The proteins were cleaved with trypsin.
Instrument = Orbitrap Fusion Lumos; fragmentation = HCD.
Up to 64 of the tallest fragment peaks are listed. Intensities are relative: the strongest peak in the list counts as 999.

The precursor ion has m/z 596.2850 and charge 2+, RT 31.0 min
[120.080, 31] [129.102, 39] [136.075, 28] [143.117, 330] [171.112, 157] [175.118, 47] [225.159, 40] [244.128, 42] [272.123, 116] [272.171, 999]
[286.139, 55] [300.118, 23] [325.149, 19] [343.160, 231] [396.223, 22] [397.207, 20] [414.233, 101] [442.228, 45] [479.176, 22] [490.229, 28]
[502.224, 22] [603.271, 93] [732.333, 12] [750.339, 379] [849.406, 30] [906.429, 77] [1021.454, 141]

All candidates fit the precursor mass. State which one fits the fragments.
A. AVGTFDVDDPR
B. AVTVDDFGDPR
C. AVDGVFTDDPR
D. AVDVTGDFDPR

The answer is C.

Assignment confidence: 0.99
What each peak is: immonium F 120.080 | a2 143.117 | b2 171.112 | y1 175.118 | int VDG 272.123 | y2 272.171 | b3 286.139 | b4-H2O 325.149 | b4 343.160 | a5 414.233 | b5 442.228 | int FTDD 479.176 | y4 502.224 | y5 603.271 | y6-H2O 732.333 | y6 750.339 | y7 849.406 | y8 906.429 | y9 1021.454